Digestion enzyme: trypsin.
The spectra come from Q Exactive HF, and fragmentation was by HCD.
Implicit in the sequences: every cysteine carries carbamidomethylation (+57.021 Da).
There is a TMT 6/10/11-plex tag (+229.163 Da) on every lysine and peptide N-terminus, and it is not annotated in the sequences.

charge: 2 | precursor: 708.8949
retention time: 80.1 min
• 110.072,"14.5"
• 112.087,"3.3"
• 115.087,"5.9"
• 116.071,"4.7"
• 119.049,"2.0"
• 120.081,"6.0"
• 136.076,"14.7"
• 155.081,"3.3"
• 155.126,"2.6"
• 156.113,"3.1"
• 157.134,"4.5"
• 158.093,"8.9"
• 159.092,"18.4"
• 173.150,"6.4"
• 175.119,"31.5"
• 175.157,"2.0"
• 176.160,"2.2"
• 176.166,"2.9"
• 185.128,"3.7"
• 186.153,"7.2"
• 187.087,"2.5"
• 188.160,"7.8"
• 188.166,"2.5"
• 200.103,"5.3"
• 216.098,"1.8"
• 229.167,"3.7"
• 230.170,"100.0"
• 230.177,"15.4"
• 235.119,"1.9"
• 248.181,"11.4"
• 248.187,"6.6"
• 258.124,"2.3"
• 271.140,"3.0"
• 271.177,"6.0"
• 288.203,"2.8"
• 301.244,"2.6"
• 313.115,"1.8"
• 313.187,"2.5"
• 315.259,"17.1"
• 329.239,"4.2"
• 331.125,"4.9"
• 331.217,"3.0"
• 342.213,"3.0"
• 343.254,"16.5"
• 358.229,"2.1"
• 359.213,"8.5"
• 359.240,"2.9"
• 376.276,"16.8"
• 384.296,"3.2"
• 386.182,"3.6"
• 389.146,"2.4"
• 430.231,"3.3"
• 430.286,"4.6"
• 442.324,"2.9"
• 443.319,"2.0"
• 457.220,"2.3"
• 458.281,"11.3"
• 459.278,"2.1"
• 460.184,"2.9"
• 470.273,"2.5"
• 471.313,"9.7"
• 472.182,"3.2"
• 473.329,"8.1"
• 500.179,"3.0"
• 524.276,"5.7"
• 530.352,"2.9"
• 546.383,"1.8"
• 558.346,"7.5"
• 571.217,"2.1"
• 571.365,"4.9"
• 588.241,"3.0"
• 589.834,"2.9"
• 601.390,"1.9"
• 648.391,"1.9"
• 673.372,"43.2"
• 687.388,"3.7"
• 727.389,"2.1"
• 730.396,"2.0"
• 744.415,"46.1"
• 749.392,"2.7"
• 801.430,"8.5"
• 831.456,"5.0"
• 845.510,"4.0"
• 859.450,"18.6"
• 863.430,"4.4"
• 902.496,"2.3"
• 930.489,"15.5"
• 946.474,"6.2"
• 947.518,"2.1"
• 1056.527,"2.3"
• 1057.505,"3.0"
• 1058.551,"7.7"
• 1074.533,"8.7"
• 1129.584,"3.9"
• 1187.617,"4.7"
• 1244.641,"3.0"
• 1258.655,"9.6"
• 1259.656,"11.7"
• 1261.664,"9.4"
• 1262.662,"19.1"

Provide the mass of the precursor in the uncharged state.
The value is 1415.775 Da, the product of (m/z − 1.00728) and 2.

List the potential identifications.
{"IQSDWAQALR": "99%"}

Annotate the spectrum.
112.087 [Imm-R-NH3]; 158.093 [y1-NH3]; 159.092 [Imm-W]; 175.119 [y1]; 230.170 [whole tag]; 271.140 [int(AQA)]; 271.177 [y2-NH3]; 288.203 [y2]; 313.115 [int(QSD-H2O)]; 313.187 [int(QAL)]; 315.259 [a1]; 331.125 [int(QSD)]; 342.213 [y3-NH3]; 343.254 [b1]; 359.240 [y3]; 386.182 [int(WAQ)]; 389.146 [int(SDW)]; 443.319 [a2]; 457.220 [int(WAQA)]; 460.184 [int(SDWA)]; 470.273 [y4-NH3]; 471.313 [b2]; 530.352 [a3]; 558.346 [b3]; 673.372 [b4]; 727.389 [y6-NH3]; 744.415 [y6]; 831.456 [a5]; 859.450 [b5]; 902.496 [a6]; 930.489 [b6]; 946.474 [y8]; 1056.527 [y9-H2O]; 1057.505 [y9-NH3]; 1058.551 [b7]; 1074.533 [y9]; 1129.584 [b8]

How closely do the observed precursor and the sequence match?
The calculated value is m/z 708.8935, and the resulting error is +2.0 ppm.

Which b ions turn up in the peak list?
b1, b2, b3, b4, b5, b6, b7 and b8.

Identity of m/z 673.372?
At m/z 673.372 the ion is b4, which denotes the first 4 residues (IQSD), charge 1+.